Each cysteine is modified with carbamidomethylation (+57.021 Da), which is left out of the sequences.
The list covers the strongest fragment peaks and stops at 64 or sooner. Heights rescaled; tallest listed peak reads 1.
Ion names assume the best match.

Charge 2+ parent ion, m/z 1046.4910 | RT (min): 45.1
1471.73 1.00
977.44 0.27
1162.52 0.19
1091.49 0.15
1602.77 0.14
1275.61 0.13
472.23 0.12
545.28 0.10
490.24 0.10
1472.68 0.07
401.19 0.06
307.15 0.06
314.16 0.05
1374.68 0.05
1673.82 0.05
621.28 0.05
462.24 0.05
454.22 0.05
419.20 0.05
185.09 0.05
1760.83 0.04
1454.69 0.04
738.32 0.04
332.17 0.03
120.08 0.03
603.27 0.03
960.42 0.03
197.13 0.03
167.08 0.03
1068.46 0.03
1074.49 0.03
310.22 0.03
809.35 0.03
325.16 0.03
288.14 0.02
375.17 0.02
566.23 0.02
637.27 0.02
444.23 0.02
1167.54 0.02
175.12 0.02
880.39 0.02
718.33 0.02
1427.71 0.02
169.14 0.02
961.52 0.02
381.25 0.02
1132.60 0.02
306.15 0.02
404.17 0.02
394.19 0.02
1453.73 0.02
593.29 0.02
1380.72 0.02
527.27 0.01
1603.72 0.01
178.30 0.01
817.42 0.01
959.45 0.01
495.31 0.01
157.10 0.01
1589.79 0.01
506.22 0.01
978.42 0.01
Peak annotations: 120.08 = immonium F, 157.10 = a2+, 167.08 = b2-H2O+, 169.14 = internal PV-CO, 175.12 = y1+, 185.09 = b2+, 197.13 = internal PV, 288.14 = internal FSA-H2O, 306.15 = internal FSA, 310.22 = internal PVL, 314.16 = b3-H2O+, 332.17 = b3+, 381.25 = internal PVLA, 401.19 = b4-H2O+, 419.20 = b4+, 462.24 = a5+, 472.23 = b5-H2O+, 490.24 = b5+, 566.23 = y4+, 593.29 = a6+, 603.27 = b6-H2O+, 621.28 = b6+, 637.27 = y5+, 718.33 = b7+, 738.32 = y6+, 809.35 = y7+, 880.39 = y8+, 959.45 = y9-H2O+, 960.42 = y9-NH3+, 977.44 = y9+, 1091.49 = y10+, 1162.52 = y11+, 1275.61 = y12+, 1374.68 = y13+, 1453.73 = y14-H2O+, 1454.69 = y14-NH3+, 1471.73 = y14+, 1602.77 = y15+, 1673.82 = y16+, 1760.83 = y17+
Best hit: PSFSAMPVLANPAATAACCR [confident]
Modified residues: only the fixed ones; Backbone bonds with an ion: 16 of 19; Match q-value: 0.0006; Source protein: N-acyl-aromatic-L-amino acid amidohydrolase (carboxylate-forming) (Acy3, Q91XE4); Protein positions: 44-63; Observed mass: 2090.967 Da

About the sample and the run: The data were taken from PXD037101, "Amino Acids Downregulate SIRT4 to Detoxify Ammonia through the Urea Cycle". The sample analysed here came from Mus musculus. Recorded for this sample: material: liver; extract: carbamyl-lysine peptide immunoenrichment. Digestion enzyme: trypsin. Instrument: Orbitrap Fusion Lumos; fragmentation: HCD.